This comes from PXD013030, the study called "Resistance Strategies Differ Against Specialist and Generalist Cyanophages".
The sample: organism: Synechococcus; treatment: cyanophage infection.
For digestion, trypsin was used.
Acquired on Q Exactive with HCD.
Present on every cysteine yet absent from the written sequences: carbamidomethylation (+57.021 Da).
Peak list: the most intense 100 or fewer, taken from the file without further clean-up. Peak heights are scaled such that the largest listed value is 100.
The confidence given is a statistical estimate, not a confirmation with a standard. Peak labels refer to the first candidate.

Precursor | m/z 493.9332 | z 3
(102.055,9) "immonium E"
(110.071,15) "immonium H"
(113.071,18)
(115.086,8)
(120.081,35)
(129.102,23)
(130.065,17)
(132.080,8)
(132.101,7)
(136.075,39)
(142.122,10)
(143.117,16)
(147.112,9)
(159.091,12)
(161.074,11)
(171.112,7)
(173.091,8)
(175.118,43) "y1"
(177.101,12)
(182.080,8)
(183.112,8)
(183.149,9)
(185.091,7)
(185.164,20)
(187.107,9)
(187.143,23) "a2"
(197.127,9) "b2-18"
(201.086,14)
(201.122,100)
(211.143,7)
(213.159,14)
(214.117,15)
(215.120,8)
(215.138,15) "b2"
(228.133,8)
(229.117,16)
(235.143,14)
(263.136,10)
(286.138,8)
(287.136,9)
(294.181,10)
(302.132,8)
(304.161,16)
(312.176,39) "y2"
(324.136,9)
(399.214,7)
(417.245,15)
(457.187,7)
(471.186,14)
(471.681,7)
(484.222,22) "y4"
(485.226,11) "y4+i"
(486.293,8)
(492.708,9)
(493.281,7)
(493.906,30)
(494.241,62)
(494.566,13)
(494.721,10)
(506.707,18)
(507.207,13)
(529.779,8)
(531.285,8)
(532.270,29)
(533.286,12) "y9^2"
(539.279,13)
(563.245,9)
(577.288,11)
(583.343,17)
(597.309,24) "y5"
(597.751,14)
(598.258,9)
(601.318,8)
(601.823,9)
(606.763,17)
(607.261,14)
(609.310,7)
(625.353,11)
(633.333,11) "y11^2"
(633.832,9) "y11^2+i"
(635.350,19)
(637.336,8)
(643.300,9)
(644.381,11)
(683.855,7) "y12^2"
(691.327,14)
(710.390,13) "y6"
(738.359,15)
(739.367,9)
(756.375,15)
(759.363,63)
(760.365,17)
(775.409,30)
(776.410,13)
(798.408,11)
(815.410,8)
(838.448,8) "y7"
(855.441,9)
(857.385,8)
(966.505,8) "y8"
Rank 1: LTAEVQQLLGDHR
Confidence: 50%
Close rivals: ITAEVQQLLGDHR - 50%
Observed mass: 1478.778 Da